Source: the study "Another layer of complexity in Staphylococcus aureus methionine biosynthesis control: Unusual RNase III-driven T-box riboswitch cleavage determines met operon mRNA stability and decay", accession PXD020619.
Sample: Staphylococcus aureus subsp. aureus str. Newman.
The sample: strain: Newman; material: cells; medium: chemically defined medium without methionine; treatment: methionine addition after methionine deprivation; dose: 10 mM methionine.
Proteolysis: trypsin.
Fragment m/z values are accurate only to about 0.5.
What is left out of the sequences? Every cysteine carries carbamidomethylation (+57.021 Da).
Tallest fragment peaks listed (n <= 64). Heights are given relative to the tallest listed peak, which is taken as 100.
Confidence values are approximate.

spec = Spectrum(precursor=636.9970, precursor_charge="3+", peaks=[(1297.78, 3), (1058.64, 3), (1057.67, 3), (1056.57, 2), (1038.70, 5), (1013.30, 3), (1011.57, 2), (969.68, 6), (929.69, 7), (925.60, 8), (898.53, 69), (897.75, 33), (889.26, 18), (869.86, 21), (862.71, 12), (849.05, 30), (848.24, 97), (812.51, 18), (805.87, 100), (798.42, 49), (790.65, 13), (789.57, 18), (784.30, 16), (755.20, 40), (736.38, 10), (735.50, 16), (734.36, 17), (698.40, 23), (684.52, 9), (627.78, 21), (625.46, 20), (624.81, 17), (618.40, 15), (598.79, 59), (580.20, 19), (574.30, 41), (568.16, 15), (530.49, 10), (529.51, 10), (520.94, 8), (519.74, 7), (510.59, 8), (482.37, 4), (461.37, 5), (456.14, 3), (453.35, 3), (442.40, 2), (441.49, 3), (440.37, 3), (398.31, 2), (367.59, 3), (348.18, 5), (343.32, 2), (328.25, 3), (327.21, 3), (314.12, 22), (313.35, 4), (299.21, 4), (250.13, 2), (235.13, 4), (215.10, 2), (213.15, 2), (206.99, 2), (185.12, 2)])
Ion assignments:
  185.12 y1
  314.12 y2
  215.10 y3^2
  453.35 y7^2
  510.59 y8^2
  568.16 y9^2
  698.40 y11^2
  755.20 y12^2
  805.87 y13^2
  869.86 y14^2
  898.53 y15^2
  299.21 b3
  889.26 b8
  798.42 b14^2
  862.71 b15^2
Match: IGQTNLFDDVLK[+8.0142]QDER[+10.0083], 99%
PTMs: a heavy SILAC label on K12 and a heavy SILAC label on R16 | Calculated monoisotopic mass: 1907.9708 Da | Error: -0.8 ppm | Bonds covered: 11 of 15 | Observed mass: 1907.969 Da